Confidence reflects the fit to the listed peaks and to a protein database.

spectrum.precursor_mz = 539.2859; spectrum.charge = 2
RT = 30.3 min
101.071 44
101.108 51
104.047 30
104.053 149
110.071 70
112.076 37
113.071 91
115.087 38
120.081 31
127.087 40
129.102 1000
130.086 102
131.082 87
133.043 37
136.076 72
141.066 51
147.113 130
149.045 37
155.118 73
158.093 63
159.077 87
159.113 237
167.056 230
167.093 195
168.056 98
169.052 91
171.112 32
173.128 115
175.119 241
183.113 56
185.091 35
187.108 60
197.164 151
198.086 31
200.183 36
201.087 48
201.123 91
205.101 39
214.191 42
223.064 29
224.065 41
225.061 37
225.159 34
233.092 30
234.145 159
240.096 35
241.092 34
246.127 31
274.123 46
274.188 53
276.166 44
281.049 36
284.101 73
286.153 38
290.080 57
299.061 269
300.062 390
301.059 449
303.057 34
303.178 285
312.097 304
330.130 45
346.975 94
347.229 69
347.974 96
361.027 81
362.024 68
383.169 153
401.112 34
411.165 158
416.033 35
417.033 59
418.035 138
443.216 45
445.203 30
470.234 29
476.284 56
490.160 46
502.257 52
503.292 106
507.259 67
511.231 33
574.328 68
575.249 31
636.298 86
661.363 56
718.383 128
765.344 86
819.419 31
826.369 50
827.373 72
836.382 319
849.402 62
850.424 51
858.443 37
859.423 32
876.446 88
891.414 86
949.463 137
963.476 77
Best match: KIAEEC(cam)LSK (0.99)
Molecular formula: C45H80N12O16S; Precursor error: +3.4 ppm; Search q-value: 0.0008; Measured neutral mass: 1076.557 Da; Residues the ladder does not order: none
Interpreted peaks:
147.11 y1
234.15 y2
347.23 y3
507.26 y4
636.30 y5
765.34 y6
383.17 y6^2
836.38 y7
949.46 y8
286.15 b5^2
129.10 y1-H2O
130.09 y1-NH3
225.16 b2-NH3
101.11 a1
214.19 a2
133.04 immonium C(cam)

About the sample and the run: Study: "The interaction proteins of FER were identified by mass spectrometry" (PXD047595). The sample analysed here came from Arabidopsis thaliana. Conditions of this sample: genotype: FER-GFP transgenic; treatment: FER-GFP pull-down. Protein digestion was performed with trypsin. The measurements used Q Exactive Plus as the mass spectrometer and HCD for fragmentation.